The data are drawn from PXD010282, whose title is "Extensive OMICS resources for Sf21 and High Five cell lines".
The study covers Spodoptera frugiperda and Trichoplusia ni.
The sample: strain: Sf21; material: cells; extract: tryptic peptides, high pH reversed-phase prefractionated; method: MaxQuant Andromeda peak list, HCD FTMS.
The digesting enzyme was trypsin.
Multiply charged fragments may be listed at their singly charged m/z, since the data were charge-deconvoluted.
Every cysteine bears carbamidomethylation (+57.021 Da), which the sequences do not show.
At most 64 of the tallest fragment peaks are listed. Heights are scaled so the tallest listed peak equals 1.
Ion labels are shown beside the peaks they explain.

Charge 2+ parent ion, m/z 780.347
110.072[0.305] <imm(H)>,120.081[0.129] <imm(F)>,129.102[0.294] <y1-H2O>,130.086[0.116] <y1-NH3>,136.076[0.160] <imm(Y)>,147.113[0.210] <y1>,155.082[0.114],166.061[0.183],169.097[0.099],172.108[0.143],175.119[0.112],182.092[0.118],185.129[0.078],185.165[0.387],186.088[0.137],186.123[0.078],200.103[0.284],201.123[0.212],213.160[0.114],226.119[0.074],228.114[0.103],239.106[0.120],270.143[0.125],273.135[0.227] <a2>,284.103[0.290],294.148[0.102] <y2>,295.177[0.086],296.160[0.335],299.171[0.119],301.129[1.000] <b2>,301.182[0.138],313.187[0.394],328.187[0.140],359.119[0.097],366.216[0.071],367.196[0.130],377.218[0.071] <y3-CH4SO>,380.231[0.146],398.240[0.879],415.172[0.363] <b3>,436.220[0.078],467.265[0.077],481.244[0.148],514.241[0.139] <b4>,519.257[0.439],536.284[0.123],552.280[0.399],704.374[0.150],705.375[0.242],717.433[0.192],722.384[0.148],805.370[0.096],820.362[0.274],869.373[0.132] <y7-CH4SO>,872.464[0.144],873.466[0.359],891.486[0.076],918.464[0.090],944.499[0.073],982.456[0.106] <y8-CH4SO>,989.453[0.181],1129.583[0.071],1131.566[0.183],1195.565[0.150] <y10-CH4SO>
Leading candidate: YHNVITM[Oxidation]EDFM[Oxidation]K
ID confidence: probable
Monoisotopic mass: 1558.6796 Da
Intensity explained: 28%
Bond coverage: 5 of 11
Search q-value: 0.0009
Neutral mass: 1558.679 Da